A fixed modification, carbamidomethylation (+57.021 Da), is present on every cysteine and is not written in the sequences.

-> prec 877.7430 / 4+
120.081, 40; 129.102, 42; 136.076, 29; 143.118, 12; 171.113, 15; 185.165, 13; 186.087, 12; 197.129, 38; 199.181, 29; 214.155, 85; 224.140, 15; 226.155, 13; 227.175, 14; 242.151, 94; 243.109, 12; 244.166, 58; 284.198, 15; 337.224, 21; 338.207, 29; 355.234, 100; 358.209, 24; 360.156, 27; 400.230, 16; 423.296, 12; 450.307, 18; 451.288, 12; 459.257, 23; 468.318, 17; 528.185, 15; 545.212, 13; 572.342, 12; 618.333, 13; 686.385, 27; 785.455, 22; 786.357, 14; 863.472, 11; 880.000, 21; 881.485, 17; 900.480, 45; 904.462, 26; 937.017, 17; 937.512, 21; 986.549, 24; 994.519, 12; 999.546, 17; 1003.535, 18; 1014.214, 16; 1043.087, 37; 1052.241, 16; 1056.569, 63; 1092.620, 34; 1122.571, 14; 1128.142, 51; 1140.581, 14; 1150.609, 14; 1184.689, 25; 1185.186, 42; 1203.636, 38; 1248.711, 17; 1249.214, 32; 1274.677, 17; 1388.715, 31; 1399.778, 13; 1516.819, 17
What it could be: {"QLLIGGQGNMQLAVIVDKLKNAFGVDVNLTNPK": "secure"}
PTMs: none; Calculated monoisotopic mass: 3506.9283 Da; Explained intensity: 83%; Backbone bonds with an ion: 25 of 32
Fragment matches: 355.234 -> b(3); 242.151 -> b(2); 214.155 -> a(2); 1056.569 -> y(10); 244.166 -> y(2); 1128.142 -> y(21)²⁺; 900.480 -> y(8); 129.102 -> y(1)-H2O; 1185.186 -> y(22)²⁺ iso1; 120.081 -> F immonium; 1203.636 -> y(11); 1043.087 -> y(19)²⁺; 1092.620 -> y(20)²⁺; 1249.214 -> y(23)²⁺ iso1; 1388.715 -> y(13); 199.181 -> int(LL-CO); 338.207 -> b(3)-NH3; 686.385 -> y(6); 1184.689 -> y(22)²⁺; 986.549 -> y(18)²⁺; 358.209 -> y(3); 459.257 -> y(4); 785.455 -> y(7); 937.512 -> y(17)²⁺ iso1; 337.224 -> b(3)-H2O; 450.307 -> b(4)-H2O; 1248.711 -> y(23)²⁺; 999.546 -> y(9); 1274.677 -> y(12); 468.318 -> b(4); 937.017 -> y(17)²⁺; 881.485 -> b(9); 1516.819 -> y(14); 1014.214 -> y(29)³⁺; 171.113 -> int(IG); 224.140 -> b(2)-H2O; 284.198 -> int(LIG); 227.175 -> int(LL); 1140.581 -> b(11); 1122.571 -> b(11)-H2O; 1399.778 -> y(26)²⁺; 226.155 -> y(2)-H2O; 243.109 -> int(GGQ); 186.087 -> int(GQ); 451.288 -> b(4)-NH3; 994.519 -> b(10)-H2O; 143.118 -> int(IG-CO); 572.342 -> y(5); 863.472 -> b(9)-H2O

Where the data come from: Protein digestion was performed with trypsin. The instrument was Orbitrap Exploris 480, and the fragmentation method was HCD.